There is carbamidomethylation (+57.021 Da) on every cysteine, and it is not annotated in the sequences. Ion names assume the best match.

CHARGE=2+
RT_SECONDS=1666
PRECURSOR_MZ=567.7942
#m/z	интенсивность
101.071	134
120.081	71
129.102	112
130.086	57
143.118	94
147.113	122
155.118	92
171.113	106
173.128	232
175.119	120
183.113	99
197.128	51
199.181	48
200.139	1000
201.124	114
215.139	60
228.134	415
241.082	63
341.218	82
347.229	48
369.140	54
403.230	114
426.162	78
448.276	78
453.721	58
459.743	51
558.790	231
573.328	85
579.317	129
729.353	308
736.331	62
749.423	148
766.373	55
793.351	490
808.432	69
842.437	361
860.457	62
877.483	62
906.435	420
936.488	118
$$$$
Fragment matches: y(1)+ at 147.113 | y(3)+ at 347.229 | y(4)+ at 448.276 | y(5)+ at 579.317 | y(7)+ at 749.423 | y(8)+ at 877.483 | y(1)-H2O+ at 129.102 | y(1)-NH3+ at 130.086 | y(8)-NH3+ at 860.457 | b(2)-NH3+ at 241.082 | b(3)-NH3+ at 369.140 | b(4)-NH3+ at 426.162 | a(1)+ at 101.071 | prec-H2O++ at 558.790
Sequence: QEQGLMTSIK
Chance of being right: 99%
Matched intensity: 22% | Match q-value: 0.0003
Apparently also in the isolation window: NIIGGM(ox)DLER, 2+, precursor 567.28. Ions: y(1)+ at 175.119 | b(2)+ at 228.134 | b(3)+ at 341.218 | y(6)+ at 736.331 | y(7)+ at 793.351 | y(8)+ at 906.435

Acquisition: Protease used: trypsin. Data were collected with HCD fragmentation on Orbitrap Exploris 480.